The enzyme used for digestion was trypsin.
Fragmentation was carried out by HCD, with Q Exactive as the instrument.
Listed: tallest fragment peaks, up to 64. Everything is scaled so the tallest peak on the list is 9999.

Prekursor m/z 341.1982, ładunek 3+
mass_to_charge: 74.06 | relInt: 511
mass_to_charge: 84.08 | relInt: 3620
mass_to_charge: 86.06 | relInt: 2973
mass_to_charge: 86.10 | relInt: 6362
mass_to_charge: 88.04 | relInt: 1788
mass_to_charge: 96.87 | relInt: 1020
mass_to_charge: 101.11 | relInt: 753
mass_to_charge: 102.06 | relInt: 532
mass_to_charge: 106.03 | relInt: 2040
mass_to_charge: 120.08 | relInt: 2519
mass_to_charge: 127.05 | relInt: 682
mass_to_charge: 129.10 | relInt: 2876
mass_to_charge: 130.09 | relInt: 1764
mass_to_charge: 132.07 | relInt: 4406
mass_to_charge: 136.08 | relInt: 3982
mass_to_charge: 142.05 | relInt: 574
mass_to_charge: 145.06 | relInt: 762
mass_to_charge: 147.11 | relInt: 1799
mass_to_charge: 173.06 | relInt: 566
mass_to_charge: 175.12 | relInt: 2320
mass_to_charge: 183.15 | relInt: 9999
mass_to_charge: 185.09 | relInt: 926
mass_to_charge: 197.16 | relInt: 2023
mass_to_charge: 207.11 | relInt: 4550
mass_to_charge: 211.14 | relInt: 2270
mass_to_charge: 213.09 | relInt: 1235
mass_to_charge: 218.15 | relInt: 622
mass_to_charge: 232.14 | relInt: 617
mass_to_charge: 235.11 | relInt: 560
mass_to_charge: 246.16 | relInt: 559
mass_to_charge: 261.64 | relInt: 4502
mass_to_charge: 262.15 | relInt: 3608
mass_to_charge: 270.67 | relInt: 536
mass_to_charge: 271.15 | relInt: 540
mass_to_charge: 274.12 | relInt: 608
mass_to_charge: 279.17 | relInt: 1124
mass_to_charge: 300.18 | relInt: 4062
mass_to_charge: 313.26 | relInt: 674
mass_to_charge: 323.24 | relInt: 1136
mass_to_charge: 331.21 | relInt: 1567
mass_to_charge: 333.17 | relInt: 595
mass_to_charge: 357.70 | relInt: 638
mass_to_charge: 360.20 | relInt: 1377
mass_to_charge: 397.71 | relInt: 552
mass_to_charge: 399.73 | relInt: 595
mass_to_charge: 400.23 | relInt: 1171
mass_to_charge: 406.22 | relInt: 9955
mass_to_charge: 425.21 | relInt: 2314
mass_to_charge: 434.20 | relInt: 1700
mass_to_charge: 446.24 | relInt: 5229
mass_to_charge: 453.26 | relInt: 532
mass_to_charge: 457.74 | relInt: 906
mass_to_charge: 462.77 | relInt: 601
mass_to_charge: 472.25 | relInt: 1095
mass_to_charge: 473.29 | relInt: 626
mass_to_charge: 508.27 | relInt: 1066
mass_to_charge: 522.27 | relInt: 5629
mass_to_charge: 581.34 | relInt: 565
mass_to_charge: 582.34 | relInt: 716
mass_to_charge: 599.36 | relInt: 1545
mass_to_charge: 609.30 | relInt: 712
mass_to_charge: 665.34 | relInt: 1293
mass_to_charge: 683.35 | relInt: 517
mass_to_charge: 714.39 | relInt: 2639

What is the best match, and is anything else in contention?
PLPDGRPAAK [confident]

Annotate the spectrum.
m/z 147.11: y1
m/z 74.06: y1 2+
m/z 218.15: y2
m/z 599.36: y6
m/z 300.18: y6 2+
m/z 714.39: y7
m/z 357.70: y7 2+
m/z 406.22: y8 2+
m/z 271.15: y8 3+
m/z 462.77: y9 2+
m/z 211.14: b2
m/z 129.10: y1-H2O
m/z 130.09: y1-NH3
m/z 582.34: y6-NH3
m/z 397.71: y8-NH3 2+
m/z 183.15: a2
m/z 84.08: K-NH3 immonium
m/z 86.10: L/I immonium
m/z 88.04: D immonium
m/z 101.11: K immonium